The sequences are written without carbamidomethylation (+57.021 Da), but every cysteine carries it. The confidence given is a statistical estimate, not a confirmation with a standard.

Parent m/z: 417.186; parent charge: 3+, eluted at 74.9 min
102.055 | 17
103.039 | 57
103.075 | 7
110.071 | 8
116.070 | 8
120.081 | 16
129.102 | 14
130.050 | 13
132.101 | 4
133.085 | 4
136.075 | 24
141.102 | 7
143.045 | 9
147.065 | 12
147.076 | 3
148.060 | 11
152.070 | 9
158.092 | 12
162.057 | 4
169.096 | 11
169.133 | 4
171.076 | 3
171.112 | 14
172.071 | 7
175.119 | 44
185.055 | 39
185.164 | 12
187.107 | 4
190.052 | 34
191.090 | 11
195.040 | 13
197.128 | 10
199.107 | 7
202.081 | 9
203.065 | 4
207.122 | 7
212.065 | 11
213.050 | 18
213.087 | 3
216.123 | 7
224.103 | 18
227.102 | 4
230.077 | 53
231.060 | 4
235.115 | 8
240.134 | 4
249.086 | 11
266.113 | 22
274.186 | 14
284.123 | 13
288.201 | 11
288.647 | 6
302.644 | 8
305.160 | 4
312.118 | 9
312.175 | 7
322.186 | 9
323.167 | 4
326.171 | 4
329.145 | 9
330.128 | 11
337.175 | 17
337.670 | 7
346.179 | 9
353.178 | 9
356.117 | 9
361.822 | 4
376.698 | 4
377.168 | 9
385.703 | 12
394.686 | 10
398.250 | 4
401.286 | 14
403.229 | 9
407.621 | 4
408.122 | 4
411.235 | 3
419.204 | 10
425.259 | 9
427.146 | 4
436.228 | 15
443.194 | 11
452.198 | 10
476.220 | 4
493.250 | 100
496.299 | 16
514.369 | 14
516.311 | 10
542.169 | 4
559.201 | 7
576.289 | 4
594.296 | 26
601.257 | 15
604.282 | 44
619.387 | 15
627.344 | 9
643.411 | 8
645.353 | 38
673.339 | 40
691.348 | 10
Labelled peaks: y1 +R = 175.119, y2 +F = 322.186, y3 +N = 436.228, y4 +G = 493.250, y5 +T = 594.296, y6 +P = 691.348, y6++ = 346.179, b2 +DN = 230.077, b3 +V = 329.145, b5 +DD = 559.201, y1-NH3 = 158.092, y2-NH3 = 305.160, y3-NH3 = 419.204, y4-NH3 = 476.220, y5-H2O = 576.289, y5-H2O++ = 288.647, y6-H2O = 673.339, y6-H2O++ = 337.175, y7-H2O++ = 394.686, y8-H2O++ = 452.198, b2-H2O = 212.065, b2-NH3 = 213.050, b3-NH3 = 312.118, b4-NH3 = 427.146, b5-NH3 = 542.169, a2 = 202.081, VDD internal = 330.128, F immonium = 120.081
Best match: DNVDDPTGNFR
Probability: 99%
Could also be: n/a
Elemental formula: C51H76N16O21
Monoisotopic mass: 1248.5371 Da
Explained intensity: 37%
Taxon: Homo sapiens
Neutral mass: 1248.536 Da

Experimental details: The sample derives from Homo sapiens. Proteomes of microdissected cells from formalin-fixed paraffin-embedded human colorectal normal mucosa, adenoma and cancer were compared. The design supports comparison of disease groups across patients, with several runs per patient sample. The protease used was trypsin. The experiment used HCD for fragmentation.